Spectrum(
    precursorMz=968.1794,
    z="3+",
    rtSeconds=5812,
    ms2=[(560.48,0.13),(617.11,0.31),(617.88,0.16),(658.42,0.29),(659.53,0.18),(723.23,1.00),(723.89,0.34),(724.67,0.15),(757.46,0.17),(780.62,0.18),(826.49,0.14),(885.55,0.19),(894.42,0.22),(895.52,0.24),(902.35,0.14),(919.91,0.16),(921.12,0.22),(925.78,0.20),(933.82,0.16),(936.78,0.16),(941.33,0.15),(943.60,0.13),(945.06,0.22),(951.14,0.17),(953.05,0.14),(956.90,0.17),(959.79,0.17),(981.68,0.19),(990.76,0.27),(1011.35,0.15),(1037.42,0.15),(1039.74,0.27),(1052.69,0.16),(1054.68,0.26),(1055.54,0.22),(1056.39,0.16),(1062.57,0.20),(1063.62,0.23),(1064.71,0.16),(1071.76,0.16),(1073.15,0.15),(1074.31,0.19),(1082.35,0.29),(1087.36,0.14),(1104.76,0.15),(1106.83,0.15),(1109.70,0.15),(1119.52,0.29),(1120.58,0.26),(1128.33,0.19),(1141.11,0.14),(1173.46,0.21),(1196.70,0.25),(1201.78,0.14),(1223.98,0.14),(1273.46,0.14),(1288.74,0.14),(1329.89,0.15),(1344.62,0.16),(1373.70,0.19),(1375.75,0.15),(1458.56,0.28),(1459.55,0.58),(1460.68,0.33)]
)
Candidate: [TMT6plex]-VSFSYAGLSSDDPDLGPAHVVTVIAR, 90%
Mods: a TMT 6/10/11-plex tag on the N-terminus
Elemental formula: C127[13C]4H205N32[15N]O41
Calculated mass: 2901.5075 Da
Matched intensity: 27%
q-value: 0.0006
Protein: Transmembrane protein 43 (Tmem43, Q9DBS1)
Species: Mus musculus
Residues the ladder does not order: V1-G7, L8-D12, P13-L15, P17-A18, V21-R26
Fragment assignments: 560.48 y11(2+); 617.11 y18(3+) or y12(2+); 658.42 y6; 723.23 y14(2+); 757.46 y7; 780.62 y15(2+) or y23(3+); 894.42 y8; 921.12 b16(2+); 941.33 b7; 981.68 y19(2+); 1062.57 y10; 1119.52 y11; 1458.56 b12

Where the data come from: Source organism: Mus musculus. Proteins were digested with trypsin. Instrument = LTQ Orbitrap Velos; fragmentation = CID. Expect fragment mass errors of up to 0.5 m/z.